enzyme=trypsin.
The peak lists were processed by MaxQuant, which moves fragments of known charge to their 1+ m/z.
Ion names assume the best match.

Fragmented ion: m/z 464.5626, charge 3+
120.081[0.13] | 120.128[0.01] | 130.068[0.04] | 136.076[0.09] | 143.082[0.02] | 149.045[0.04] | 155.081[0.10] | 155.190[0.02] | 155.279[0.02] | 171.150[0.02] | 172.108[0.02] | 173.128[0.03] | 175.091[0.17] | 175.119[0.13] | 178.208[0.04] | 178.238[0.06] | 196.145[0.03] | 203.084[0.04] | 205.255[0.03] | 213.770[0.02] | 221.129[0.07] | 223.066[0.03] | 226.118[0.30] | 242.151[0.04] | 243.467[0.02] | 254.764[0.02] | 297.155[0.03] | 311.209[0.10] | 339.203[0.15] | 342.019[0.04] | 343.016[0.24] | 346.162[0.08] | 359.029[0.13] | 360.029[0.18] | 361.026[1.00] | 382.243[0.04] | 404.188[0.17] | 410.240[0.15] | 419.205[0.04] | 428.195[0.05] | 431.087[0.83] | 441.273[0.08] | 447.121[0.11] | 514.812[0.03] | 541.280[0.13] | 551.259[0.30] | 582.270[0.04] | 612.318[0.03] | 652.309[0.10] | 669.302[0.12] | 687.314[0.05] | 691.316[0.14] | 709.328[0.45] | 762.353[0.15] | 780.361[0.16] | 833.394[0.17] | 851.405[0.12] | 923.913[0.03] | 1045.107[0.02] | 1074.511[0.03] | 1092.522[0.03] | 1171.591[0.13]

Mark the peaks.
imm(F) (120.081), a2 (175.091), y1 (175.119), b2 (203.084), internal APG (226.118), internal GAL (242.151), internal APGA (297.155), internal PGAL (339.203), y6-H2O++ (346.162), y3 (404.188), internal PGALA (410.240), b5 (428.195), b6 (541.280), y4 (551.259), b7 (612.318), y5 (652.309), y6-H2O (691.316), y6 (709.328), y7-H2O (762.353), y7 (780.361), y8-H2O (833.394), y8 (851.405), y12-H2O (1171.591)

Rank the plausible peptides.
MAPGALAAGTFNDR 0.99

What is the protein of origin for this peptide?
Sterol carrier protein 2 (LOC113497353, A0A7E5VWG5, Trichoplusia ni), residues 112 to 125.